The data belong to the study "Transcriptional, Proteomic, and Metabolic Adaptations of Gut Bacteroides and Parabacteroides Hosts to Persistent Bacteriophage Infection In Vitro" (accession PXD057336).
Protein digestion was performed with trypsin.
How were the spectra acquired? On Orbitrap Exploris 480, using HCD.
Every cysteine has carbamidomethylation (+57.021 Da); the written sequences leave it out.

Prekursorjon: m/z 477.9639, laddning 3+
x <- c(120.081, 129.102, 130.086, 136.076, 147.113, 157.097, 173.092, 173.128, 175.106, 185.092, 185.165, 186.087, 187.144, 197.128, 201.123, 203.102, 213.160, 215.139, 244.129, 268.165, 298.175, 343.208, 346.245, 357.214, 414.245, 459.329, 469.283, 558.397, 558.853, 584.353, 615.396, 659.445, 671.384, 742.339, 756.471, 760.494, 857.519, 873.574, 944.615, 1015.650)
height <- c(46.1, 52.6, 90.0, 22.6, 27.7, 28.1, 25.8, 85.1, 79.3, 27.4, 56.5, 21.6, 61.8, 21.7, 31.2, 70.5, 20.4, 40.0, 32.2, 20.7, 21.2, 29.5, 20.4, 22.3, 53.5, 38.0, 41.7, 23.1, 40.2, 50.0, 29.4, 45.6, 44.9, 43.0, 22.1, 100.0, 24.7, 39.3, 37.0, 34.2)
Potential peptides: {"TTLTAAITTVLAKK": "99%"}
Chemical formula: C64H118N16O20
Theoretical neutral mass: 1430.8708 Da
Mass error: -0.7 ppm
Bond coverage: 11 of 13
Precursor neutral mass: 1430.870 Da
Stretches of unproven order: A12-K13
Annotated peaks:
ion	m/z
y(1)-H2O	129.102
y(1)-NH3	130.086
y(1)	147.113
internal TA	173.092
a(2)	175.106
b(2)-H2O	185.092
internal VL-CO	185.165
internal TL-CO	187.144
internal TL-H2O	197.128
b(2)	203.102
internal VL	213.160
internal TL	215.139
internal TAA	244.129
b(3)-H2O	298.175
y(3)	346.245
internal LTAA	357.214
y(4)	459.329
y(5)	558.397
y(11)^2	558.853
y(12)^2	615.396
y(6)	659.445
y(7)	760.494
y(8)	873.574
y(9)	944.615
y(10)	1015.650
Another precursor seems to contribute: SIGQFNLSGIAPAR (3+, m/z 477.60): b(2) 201.123, y(3) 343.208, y(4) 414.245, y(6) 584.353, y(7) 671.384